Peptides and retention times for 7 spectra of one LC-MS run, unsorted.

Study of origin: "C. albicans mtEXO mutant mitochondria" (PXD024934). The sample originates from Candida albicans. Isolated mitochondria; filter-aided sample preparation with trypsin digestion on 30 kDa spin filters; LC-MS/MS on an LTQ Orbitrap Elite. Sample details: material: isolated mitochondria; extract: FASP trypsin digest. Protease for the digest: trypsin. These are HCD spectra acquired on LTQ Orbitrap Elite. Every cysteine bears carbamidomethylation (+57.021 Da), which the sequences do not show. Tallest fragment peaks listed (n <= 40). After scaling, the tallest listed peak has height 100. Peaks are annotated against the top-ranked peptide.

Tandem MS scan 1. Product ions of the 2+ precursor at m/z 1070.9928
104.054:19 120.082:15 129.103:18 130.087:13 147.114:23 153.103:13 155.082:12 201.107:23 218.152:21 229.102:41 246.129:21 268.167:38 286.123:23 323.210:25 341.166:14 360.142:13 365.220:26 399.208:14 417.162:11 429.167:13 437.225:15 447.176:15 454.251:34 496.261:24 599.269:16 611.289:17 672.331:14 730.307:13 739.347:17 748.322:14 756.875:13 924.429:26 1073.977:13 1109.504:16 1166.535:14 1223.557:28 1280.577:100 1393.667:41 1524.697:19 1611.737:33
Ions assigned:
m/z 147.114: y1 +K
m/z 218.152: y2 +A
m/z 365.220: y3 +F
m/z 496.261: y4 +M
m/z 611.289: y5 +D
m/z 739.347: y6 +Q
m/z 924.429: y8 +GQ
m/z 1109.504: y10 +GQ
m/z 1166.535: y11 +G
m/z 1223.557: y12 +G
m/z 1280.577: y13 +G
m/z 1393.667: y14 +L
m/z 1524.697: y15 +M
m/z 1611.737: y16 +S
m/z 268.167: b3 +LGP
m/z 399.208: b4 +M
m/z 748.322: b7 +MSM
m/z 129.103: y1-H2O
m/z 130.087: y1-NH3
m/z 153.103: b2-H2O
m/z 599.269: b6-H2O
m/z 730.307: b7-H2O
m/z 155.082: GP internal
m/z 201.107: PM-CO internal
m/z 229.102: PM internal
m/z 286.123: GPM internal
m/z 360.142: PMM internal
m/z 417.162: GPMM internal
m/z 447.176: PMMS internal
m/z 104.054: immonium M
m/z 120.082: immonium F
Rank 1: LGPMMSMLGGGGQGQQDMFAK [99%]
Eluted at 120.5 min

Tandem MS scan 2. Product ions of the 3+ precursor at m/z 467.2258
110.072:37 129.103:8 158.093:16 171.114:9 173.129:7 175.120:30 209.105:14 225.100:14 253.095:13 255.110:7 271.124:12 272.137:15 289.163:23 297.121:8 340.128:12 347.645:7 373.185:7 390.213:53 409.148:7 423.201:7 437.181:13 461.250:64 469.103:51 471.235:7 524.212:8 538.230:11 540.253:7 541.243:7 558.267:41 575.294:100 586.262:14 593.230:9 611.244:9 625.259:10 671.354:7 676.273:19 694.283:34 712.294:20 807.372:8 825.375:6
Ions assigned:
m/z 175.120: y1 +R
m/z 289.163: y2 +N
m/z 390.213: y3 +T
m/z 461.250: y4 +A
m/z 575.294: y5 +N
m/z 423.201: b4
m/z 538.230: b5 +D
m/z 625.259: b6 +S
m/z 712.294: b7 +S
m/z 825.375: b8 +L
m/z 158.093: y1-NH3
m/z 272.137: y2-NH3
m/z 373.185: y3-NH3
m/z 558.267: y5-NH3
m/z 671.354: y6-NH3
m/z 694.283: b7-H2O
m/z 347.645: b7-H2O++
m/z 807.372: b8-H2O
m/z 171.114: a2
m/z 225.100: SH internal
m/z 253.095: HD internal
m/z 340.128: SHD internal
m/z 437.181: PSHD internal
m/z 524.212: PSHDS internal
m/z 611.244: PSHDSS internal
m/z 110.072: immonium H
Rank 1: TPSHDSSLNATNR [99%]
Eluted at 21.0 min

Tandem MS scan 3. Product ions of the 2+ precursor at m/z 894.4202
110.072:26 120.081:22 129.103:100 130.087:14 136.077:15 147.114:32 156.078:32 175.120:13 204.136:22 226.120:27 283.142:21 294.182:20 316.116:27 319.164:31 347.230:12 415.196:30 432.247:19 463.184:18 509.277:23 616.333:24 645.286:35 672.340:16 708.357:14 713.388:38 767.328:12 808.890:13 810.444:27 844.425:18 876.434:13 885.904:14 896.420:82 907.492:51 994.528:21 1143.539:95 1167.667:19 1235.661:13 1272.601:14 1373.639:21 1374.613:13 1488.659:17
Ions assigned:
m/z 147.114: y1 +K
m/z 294.182: y2 +F
m/z 509.277: y5 +SGA
m/z 672.340: y6 +Y
m/z 844.425: y8 +TA
m/z 1143.539: y11 +PSD
m/z 1373.639: y13 +TE
m/z 1488.659: y14 +D
m/z 415.196: b4
m/z 645.286: b6 +TE
m/z 129.103: y1-H2O
m/z 130.087: y1-NH3
m/z 283.142: b3-NH3
m/z 885.904: precursor-NH3++
m/z 120.081: immonium F
m/z 136.077: immonium Y
Rank 1: GNKDTEPSDTAYSGAFK [90%]
Eluted at 44.3 min

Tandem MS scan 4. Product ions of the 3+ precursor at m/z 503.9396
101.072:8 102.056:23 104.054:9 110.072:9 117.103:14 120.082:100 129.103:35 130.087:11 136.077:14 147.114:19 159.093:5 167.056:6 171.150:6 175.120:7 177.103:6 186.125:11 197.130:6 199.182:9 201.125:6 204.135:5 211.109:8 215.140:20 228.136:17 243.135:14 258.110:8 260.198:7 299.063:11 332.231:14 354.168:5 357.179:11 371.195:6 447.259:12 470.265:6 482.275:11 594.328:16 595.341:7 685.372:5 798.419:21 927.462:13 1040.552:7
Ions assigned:
m/z 147.114: y1 +K
m/z 332.231: y3 +GK
m/z 447.259: y4 +D
m/z 594.328: y5 +F
m/z 798.419: y7 +GF
m/z 927.462: y8 +E
m/z 1040.552: y9 +L
m/z 228.136: b2 +VQ
m/z 357.179: b3 +E
m/z 470.265: b4 +L
m/z 129.103: y1-H2O
m/z 130.087: y1-NH3
m/z 211.109: b2-NH3
m/z 186.125: GK internal
m/z 215.140: EL-CO internal
m/z 243.135: EL internal
m/z 258.110: QE internal
m/z 371.195: QEL internal
m/z 101.072: immonium Q
m/z 102.056: immonium E
m/z 120.082: immonium F
Rank 1: VQELLEGFFDGKK [99%]
Eluted at 109.8 min

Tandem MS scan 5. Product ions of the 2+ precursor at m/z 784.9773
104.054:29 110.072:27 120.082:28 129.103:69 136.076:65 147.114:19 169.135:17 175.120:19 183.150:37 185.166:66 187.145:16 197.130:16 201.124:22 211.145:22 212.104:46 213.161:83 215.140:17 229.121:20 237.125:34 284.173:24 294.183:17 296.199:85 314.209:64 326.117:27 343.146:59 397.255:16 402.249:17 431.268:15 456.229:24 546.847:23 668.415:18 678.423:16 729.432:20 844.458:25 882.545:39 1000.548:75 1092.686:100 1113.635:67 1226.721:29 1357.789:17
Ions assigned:
m/z 147.114: y1 +K
m/z 284.173: y2 +H
m/z 397.255: y3 +L
m/z 668.415: y6 +ASI
m/z 882.545: y8 +TI
m/z 1092.686: y10 +PI
m/z 546.847: y10++
m/z 213.161: b2 +VL
m/z 314.209: b3 +T
m/z 129.103: y1-H2O
m/z 296.199: b3-H2O
m/z 185.166: a2
m/z 183.150: PI-CO internal
m/z 187.145: LT-CO internal
m/z 197.130: LT-H2O internal
m/z 201.124: SI internal
m/z 211.145: PI internal
m/z 215.140: LT internal
m/z 110.072: immonium H
m/z 136.076: immonium Y
Rank 1: VLTYPITIASILHK [99%]
Eluted at 127.0 min

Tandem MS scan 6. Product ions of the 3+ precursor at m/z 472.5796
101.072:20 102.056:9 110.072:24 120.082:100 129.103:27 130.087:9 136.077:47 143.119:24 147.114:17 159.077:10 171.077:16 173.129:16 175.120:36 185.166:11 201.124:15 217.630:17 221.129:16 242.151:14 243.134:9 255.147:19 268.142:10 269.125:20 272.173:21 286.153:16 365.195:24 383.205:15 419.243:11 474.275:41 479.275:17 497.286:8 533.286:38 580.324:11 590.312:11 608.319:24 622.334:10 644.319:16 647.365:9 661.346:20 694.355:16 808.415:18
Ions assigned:
m/z 175.120: y1 +R
m/z 272.173: y2 +P
m/z 419.243: y3 +F
m/z 533.286: y4 +N
m/z 661.346: y5 +Q
m/z 808.415: y6 +F
m/z 286.153: b2 +ER
m/z 383.205: b3 +P
m/z 608.319: b5 +PQ
m/z 255.147: y2-NH3
m/z 644.319: y5-NH3
m/z 268.142: b2-H2O
m/z 269.125: b2-NH3
m/z 365.195: b3-H2O
m/z 590.312: b5-H2O
m/z 102.056: a1
m/z 580.324: a5
m/z 479.275: RPPQ internal
m/z 101.072: immonium Q
m/z 120.082: immonium F
Rank 1: ERPPQFQNFPR [99%]
Eluted at 55.8 min

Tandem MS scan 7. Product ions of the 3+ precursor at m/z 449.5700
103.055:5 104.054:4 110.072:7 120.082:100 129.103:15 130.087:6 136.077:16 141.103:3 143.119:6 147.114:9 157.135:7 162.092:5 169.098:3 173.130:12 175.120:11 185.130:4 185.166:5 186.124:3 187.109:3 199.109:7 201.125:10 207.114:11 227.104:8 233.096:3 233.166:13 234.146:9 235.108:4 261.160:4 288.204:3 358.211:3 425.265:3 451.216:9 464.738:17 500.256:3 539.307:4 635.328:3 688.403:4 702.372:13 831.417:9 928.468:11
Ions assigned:
m/z 175.120: y1 +R
m/z 288.204: y2 +I
m/z 425.265: y3 +H
m/z 539.307: y4 +N
m/z 702.372: y5 +Y
m/z 831.417: y6 +E
m/z 928.468: y7 +P
m/z 464.738: y7++
m/z 500.256: y8++ +A
m/z 235.108: b2 +FS
m/z 207.114: a2
m/z 141.103: AP-CO internal
m/z 157.135: LA-CO internal
m/z 169.098: AP internal
m/z 173.130: SL-CO internal
m/z 185.130: LA internal
m/z 199.109: PE-CO internal
m/z 201.125: SL internal
m/z 227.104: PE internal
m/z 110.072: immonium H
m/z 120.082: immonium F
m/z 136.077: immonium Y
Rank 1: FSLAPEYNHIR [99%]
Eluted at 65.9 min